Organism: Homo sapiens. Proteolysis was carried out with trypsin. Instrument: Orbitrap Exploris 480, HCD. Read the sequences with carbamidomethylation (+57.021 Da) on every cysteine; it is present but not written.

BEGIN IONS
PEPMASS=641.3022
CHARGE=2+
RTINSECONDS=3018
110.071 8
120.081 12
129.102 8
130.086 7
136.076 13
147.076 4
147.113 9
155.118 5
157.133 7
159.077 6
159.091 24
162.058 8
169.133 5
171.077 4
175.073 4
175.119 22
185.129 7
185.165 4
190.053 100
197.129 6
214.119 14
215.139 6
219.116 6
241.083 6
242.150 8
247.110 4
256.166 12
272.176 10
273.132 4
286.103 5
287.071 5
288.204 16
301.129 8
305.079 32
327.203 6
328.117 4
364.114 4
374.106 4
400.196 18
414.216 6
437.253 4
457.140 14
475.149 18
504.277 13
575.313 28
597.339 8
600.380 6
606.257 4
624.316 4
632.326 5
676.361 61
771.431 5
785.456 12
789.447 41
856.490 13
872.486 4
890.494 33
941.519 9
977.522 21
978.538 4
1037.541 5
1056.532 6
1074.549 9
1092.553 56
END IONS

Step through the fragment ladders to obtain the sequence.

For precursor m/z 641.3022 and charge 2+: neutral mass 1280.590 Da.

y series, C-terminal residue first, counted from water plus a proton (19.018):
y1 175.119: +156.101 = R
y2 288.204: +113.085 = L/I
y4 504.277: +216.073 = possibly D + T, or E + S
y5 575.313: +71.036 = A
y6 676.361: +101.048 = T
y7 789.447: +113.086 = L/I
y8 890.494: +101.047 = T
y9 977.522: +87.028 = S
y10 1092.553: +115.031 = D
Gap from the last y ion to MH+: 189.04 = M(+15.99) with the terminal +42.01

b ions, from the N-terminus, starting at a proton (1.007):
b1 190.053: +189.046 = M(+15.99) with the terminal +42.01
b2 305.079: +115.026 = D

Result: (+42.01)-M(+15.99)DSTLTA<gap 216.073>LR, incomplete where a mass is shown. I and L are not distinguished.

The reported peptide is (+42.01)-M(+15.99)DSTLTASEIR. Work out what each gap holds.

216.073 = SE (calculated 216.075)
Total: 1280.592 Da calculated, 1280.590 Da from the precursor.

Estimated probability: 0.99
Labelled peaks: 175.12 = y1, 288.20 = y2, 504.28 = y4, 575.31 = y5, 676.36 = y6, 789.45 = y7, 890.49 = y8, 977.52 = y9, 1092.55 = y10, 190.05 = b1, 305.08 = b2, 771.43 = y7-18, 872.49 = y8-18, 1074.55 = y10-18, 241.08 = b2-64, 287.07 = b2-18, 374.11 = b3-18, 475.15 = b4-18, 162.06 = a1, 364.11 = a3, 159.08 = int(AS), 197.13 = int(TL-18), 215.14 = int(TL)